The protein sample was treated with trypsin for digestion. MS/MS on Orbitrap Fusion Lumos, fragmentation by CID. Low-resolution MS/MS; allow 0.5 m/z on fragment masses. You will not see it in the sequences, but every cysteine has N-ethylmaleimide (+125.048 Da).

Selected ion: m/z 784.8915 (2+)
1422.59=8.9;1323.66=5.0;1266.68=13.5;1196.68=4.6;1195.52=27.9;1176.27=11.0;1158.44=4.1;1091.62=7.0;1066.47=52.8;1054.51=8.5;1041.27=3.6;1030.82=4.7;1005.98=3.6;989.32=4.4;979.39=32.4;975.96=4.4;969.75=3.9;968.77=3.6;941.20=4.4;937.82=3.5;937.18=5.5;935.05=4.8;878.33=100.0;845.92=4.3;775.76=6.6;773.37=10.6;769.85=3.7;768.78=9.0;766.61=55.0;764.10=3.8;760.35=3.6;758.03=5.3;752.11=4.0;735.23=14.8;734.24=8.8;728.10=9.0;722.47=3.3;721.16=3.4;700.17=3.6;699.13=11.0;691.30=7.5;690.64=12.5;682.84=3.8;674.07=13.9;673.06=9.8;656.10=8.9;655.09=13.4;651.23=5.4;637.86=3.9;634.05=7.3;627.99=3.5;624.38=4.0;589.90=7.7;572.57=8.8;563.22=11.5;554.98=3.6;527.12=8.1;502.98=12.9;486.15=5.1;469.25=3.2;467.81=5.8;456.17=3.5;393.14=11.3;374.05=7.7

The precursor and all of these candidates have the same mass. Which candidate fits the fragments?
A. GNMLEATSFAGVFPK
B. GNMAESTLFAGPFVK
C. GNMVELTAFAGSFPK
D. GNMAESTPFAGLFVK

(D)
b and y ions with a match: 4 for A, 15 for B, 5 for C and 18 for D.

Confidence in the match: firm, 99%
Assigned peaks: 374.05 [b4], 393.14 [y3], 486.15 [b5-NH3], 502.98 [b5], 563.22 [y5], 673.06 [b7-H2O], 674.07 [b7-NH3], 691.30 [b7], 699.13 [y13++], 775.76 [p-H2O++], 878.33 [y8], 979.39 [y9], 989.32 [b10-NH3], 1066.47 [y10], 1158.44 [b12-H2O], 1195.52 [y11], 1196.68 [y11 isotope], 1266.68 [y12], 1422.59 [b14]